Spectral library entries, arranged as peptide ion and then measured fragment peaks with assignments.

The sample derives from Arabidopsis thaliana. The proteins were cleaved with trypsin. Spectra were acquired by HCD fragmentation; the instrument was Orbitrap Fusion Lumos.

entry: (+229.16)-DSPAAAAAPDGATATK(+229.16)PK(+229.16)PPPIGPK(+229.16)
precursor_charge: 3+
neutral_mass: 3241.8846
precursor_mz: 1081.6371
peaks:
  120.2169: 6
  178.3119: 23
  230.1705: 67  # intact tag
  313.2446: 5
  345.1981: 28  # b1
  376.2759: 5  # y1
  386.2610: 10
  404.2355: 12  # a2
  432.2304: 31  # b2
  455.3192: 11  # y2-H2O
  467.8013: 6  # y7^2
  473.3297: 26  # y2
  530.3515: 45  # y3
  572.3262: 7  # a4
  600.3206: 20  # b4
  643.3627: 11  # a5
  671.3575: 33  # b5
  694.9568: 15  # y9^2
  714.4008: 6  # a6
  740.4883: 27  # y5
  742.3948: 32  # b6
  759.4577: 6
  778.4706: 5
  813.4319: 41  # b7
  837.5412: 39  # y6
  856.4768: 6  # a8
  873.5860: 6  # y10^2
  874.0870: 8  # y10^2 iso1
  884.4695: 50  # b8
  914.0065: 6
  914.5082: 10
  918.9974: 5  # b16-H2O^2
  924.1113: 5  # y11^2
  928.0038: 17  # b16^2
  928.5056: 27  # b16^2 iso1
  934.5939: 100  # y7
  960.1302: 6
  971.5361: 7
  1010.6552: 8
  1065.5135: 9
  1074.1824: 14  # y15^2
  1074.6829: 23  # y15^2 iso1
  1075.9679: 17  # prec-NH3^3
  1096.5488: 18  # b10
  1141.6628: 13
  1155.1589: 14  # b18^2
  1155.6610: 41
  1180.2217: 13  # y17^2
  1180.7223: 33  # y17^2 iso1
  1213.7708: 6
  1216.2399: 12
  1251.7607: 10
  1287.2726: 9
  1322.7922: 5
  1357.7808: 8
  1386.2942: 5
  1388.9039: 19  # y9
  1389.9067: 20  # y9 iso1
  1406.8401: 11
  1425.8446: 9
  1450.3545: 5
  1507.8698: 5
  1543.3878: 8
  1543.8900: 17
Match confidence: near certain

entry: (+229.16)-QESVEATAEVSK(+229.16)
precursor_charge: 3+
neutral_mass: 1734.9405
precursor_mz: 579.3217
peaks:
  145.0972: 6  # int AT-CO
  148.6447: 5
  148.6498: 5
  155.0814: 10  # int AT-H2O
  173.0920: 10  # int AT
  175.1189: 9
  178.3106: 32
  183.0768: 5  # int EA-H2O
  183.1130: 4
  201.0868: 11  # int EA
  230.1701: 27  # intact tag
  266.1139: 7
  273.2122: 6
  284.1246: 7  # int EAT-H2O
  287.1921: 4
  301.2075: 9
  301.2444: 6
  302.1347: 5  # int EAT
  324.1914: 5
  328.1842: 8
  329.2389: 12
  376.2761: 40  # y1
  401.7125: 11
  462.3059: 4
  463.3084: 100  # y2
  478.7486: 24
  487.2714: 8  # b2
  487.7539: 5
  500.2695: 11
  505.3188: 4
  514.2667: 6
  514.7691: 7
  546.7991: 51
  556.2927: 8  # b3-H2O
  562.3768: 41  # y3
  570.3625: 7
  574.3041: 25  # b3
  634.3638: 9
  645.3778: 7  # a4
  655.3605: 5  # b4-H2O
  665.3592: 4
  673.3727: 43  # b4
  682.4118: 4
  691.4199: 30  # y4
  705.3983: 4
  762.4562: 13  # y5
  796.3876: 5
  802.4153: 56  # b5
  805.3978: 4
  830.4899: 23
  834.4440: 8
  870.5591: 5
  873.4524: 35  # b6
  927.5802: 6
  956.4891: 17  # b7-H2O
  974.5013: 10  # b7
  998.6219: 8
  999.6202: 12
  1000.6154: 15
  1002.6211: 14
  1027.5239: 6  # b8-H2O
  1045.5393: 6  # b8
  1046.5393: 6  # b8 iso1
  1174.5801: 9  # b9
Match confidence: near certain